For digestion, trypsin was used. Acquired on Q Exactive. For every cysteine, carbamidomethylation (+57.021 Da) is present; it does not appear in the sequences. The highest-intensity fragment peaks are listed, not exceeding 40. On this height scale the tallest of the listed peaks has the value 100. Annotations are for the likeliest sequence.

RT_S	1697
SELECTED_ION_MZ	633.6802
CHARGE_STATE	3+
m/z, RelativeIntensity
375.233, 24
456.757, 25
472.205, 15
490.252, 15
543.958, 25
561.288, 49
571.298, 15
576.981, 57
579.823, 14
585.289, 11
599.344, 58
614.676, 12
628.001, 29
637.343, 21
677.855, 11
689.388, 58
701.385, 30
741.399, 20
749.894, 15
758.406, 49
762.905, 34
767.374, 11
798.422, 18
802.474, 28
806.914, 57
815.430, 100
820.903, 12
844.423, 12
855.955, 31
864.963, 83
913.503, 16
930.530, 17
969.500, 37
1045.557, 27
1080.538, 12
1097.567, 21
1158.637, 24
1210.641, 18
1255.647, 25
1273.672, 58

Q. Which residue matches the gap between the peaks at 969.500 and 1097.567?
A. Between the peaks lies a gap of 128.067, matching glutamine (Q), for which the residue mass is 128.059.

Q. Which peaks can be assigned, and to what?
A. 456.76 = y8-H2O++; 472.21 = internal DLDQ; 490.25 = y4+; 543.96 = y14+++; 561.29 = y5+; 576.98 = y15+++; 579.82 = y10++; 614.68 = y16+++; 628.00 = p-NH3+++; 637.34 = y11++; 689.39 = y6+; 701.39 = y12++; 741.40 = b7+; 749.89 = y13-NH3++; 758.41 = y13++; 762.91 = b14++; 802.47 = y7+; 806.91 = y14-NH3++; 815.43 = y14++; 855.96 = y15-H2O++; 864.96 = y15++; 913.50 = y8-NH3+; 930.53 = y8+; 969.50 = b9+; 1045.56 = y9+; 1080.54 = b10-NH3+; 1097.57 = b10+; 1158.64 = y10+; 1210.64 = b11+; 1255.65 = y11-H2O+; 1273.67 = y11+

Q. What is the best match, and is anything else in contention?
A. GLVNNKDLDQLKADVEK, 99%